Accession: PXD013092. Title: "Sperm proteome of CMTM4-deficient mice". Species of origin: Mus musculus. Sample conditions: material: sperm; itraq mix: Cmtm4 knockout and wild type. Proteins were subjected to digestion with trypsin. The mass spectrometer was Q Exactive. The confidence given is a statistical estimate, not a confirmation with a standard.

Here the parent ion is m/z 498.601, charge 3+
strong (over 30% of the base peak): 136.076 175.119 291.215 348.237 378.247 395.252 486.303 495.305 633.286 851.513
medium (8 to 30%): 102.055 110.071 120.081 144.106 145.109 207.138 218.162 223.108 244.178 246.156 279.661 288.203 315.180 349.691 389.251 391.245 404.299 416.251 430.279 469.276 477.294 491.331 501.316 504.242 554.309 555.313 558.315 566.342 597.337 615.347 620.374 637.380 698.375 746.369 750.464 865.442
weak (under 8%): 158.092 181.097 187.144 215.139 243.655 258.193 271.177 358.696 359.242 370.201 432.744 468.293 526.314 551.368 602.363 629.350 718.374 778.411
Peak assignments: 136.076: Y immonium, 486.303: y4, 395.252: b2, 175.119: y1, 145.109: whole tag, 110.071: H immonium, 698.375: b5-H2O, 389.251: y3, 865.442: y7, 349.691: b5-H2O++, 615.347: y5, 469.276: y4-NH3, 288.203: y2, 279.661: b3++, 558.315: b3, 102.055: E immonium, 315.180: b4++, 597.337: y5-H2O, 778.411: y6, 629.350: b4, 358.696: b5++, 158.092: y1-NH3, 243.655: y4++, 258.193: b1, 468.293: y4-H2O, 271.177: y2-NH3
Possible sequences:
  (+144.10)-LHYASYEPTIR	0.99
Modified residues: an iTRAQ 4-plex tag on the N-terminus
Chemical formula: C66[13C]3H104N17[15N]O19
Matched intensity: 43%
Protein's organism: Mus musculus
Neutral mass: 1492.781 Da
Stretches of unproven order: none